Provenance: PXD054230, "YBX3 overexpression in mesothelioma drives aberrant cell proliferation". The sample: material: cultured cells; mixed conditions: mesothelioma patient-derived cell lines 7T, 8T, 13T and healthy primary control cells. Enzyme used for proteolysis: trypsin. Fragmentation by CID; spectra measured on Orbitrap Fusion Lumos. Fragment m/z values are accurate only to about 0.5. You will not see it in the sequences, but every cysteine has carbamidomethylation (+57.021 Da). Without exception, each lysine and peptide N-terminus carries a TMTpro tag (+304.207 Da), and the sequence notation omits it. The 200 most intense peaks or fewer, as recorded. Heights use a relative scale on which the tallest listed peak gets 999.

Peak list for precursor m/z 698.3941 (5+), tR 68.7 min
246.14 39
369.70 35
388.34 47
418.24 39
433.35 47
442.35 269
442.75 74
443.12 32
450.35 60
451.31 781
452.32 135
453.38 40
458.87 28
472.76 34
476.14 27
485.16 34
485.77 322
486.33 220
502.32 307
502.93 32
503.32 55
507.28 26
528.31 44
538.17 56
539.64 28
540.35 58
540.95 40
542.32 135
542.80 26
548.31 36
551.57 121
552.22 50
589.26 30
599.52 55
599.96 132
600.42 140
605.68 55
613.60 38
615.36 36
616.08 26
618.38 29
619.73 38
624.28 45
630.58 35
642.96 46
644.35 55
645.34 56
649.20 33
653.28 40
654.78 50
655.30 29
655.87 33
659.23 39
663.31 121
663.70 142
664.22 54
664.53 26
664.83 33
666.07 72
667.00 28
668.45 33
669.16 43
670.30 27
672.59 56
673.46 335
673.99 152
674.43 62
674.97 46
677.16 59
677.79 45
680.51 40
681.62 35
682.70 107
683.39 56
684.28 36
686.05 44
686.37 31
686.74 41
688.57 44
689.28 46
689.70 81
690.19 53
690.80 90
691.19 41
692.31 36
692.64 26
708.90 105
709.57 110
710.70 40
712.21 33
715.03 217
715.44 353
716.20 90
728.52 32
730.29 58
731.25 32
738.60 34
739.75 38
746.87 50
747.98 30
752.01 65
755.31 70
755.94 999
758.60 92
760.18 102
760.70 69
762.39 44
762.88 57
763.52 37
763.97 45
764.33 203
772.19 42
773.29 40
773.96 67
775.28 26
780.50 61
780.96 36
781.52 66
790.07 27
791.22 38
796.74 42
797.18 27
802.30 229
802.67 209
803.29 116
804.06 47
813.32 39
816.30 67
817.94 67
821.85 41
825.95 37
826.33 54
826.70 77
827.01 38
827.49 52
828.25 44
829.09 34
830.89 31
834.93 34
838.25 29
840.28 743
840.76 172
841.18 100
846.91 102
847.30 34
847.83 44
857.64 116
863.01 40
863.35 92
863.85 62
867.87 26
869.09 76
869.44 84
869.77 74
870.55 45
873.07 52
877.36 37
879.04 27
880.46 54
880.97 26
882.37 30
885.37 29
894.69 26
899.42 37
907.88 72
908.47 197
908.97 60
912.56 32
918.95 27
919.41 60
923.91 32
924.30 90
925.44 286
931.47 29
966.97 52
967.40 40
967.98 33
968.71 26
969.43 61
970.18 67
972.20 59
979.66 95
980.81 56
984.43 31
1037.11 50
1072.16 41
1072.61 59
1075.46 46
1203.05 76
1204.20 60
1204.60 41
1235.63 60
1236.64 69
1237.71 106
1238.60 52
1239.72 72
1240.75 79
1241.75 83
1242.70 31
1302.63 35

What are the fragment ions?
{"451.31": "y1 +K", "442.35": "y2^2 +K", "485.77": "y3^2 +S", "542.32": "y4^2 +I", "599.96": "y5^2 +D", "673.46": "y6^2 +F", "708.90": "y7^2 +A", "908.47": "b11^2", "709.57": "a1", "452.32": "y1 13C"}

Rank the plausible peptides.
KQTIDNSQGAYQEAFDISKK
Conf.: secure

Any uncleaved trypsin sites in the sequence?
2, after K1 and K19.